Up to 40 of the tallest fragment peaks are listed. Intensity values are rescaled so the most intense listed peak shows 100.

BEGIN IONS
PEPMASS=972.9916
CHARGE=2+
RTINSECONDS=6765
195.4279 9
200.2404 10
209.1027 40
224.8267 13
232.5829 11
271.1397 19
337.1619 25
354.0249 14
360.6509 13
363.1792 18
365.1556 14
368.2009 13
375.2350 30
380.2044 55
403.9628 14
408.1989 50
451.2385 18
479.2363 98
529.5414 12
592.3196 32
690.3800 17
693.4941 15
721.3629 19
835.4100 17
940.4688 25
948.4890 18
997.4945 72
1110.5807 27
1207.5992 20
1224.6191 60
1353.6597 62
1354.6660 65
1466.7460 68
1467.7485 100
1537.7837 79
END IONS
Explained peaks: int(HA) = 209.1027, b3 = 271.1397, int(AQH) = 337.1619, y3 = 375.2350, a4 = 380.2044, b4 = 408.1989, a5 = 451.2385, b5 = 479.2363, b6 = 592.3196, y6 = 690.3800, b7 = 721.3629, b8 = 835.4100, y8 = 940.4688, b9 = 948.4890, y9 = 997.4945, y10 = 1110.5807, y11-NH3 = 1207.5992, y11 = 1224.6191, y12 = 1353.6597, y12 13C = 1354.6660, y13 = 1466.7460, y13 13C = 1467.7485, y14 = 1537.7837
Top candidate: AAQHALENLGYSSVESIR (firm, 99%)
PTMs: none | Theoretical neutral mass: 1943.9701 Da | Source protein: Phosphoribosylformylglycinamidine synthase subunit PurS (purS, Q8KCS4) | Position in protein: 22-39 | Taxon: Chlorobaculum tepidum | Neutral mass: 1943.969 Da

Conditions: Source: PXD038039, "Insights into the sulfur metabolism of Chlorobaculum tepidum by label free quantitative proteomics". The origin of the sample is Chlorobaculum tepidum TLS. Recorded for this sample: material: whole cell lysate; time: 40 hours post incubation. Proteins were digested with trypsin. The fragments were produced by HCD.